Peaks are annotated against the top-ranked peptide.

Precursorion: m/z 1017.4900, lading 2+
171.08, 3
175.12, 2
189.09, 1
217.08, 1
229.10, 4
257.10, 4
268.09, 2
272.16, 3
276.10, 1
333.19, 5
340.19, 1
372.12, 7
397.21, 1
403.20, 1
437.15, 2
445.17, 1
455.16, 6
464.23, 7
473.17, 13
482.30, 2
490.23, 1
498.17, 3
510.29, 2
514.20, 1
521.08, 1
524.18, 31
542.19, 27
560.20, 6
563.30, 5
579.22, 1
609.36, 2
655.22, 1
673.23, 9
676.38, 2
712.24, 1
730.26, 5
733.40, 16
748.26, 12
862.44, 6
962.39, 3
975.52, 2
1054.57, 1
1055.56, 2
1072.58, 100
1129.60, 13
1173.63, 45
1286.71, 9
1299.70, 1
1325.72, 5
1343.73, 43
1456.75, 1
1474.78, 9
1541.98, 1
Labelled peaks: y10 (1072.58), y11 (1173.63), y13 (1343.73), b5-H2O (542.19), y7 (733.40), b4 (473.17), b7 (748.26), b6-H2O (673.23), y14 (1474.78), y12 (1286.71), y4 (464.23), b3 (372.12), y8 (862.44), b4-H2O (455.16), b5 (560.20), b7-H2O (730.26), y5 (563.30), y3 (333.19), y13-H2O (1325.72), a2 (229.10), b2 (257.10), GLT internal (272.16), TS-H2O internal (171.08), b9 (962.39), y1 (175.12), y10-NH3 (1055.56), PLEGL internal (510.29), y9 (975.52), PLEGLV internal (609.36), y6 (676.38), PLEG internal (397.21), DT internal (217.08), PLE internal (340.19), y10-H2O (1054.57), SMG internal (276.10), TS internal (189.09), a4 (445.17), MGLT internal (403.20)
Best candidate: C[+39.9949]IDTSMGLTPLEGLVMGTR - moderate

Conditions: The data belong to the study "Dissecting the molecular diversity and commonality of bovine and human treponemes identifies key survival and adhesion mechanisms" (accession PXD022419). Experimental condition: organism: Treponema phagedenis; material: cell pellet. Proteolysis was carried out with trypsin. Acquisition was done on Q Exactive.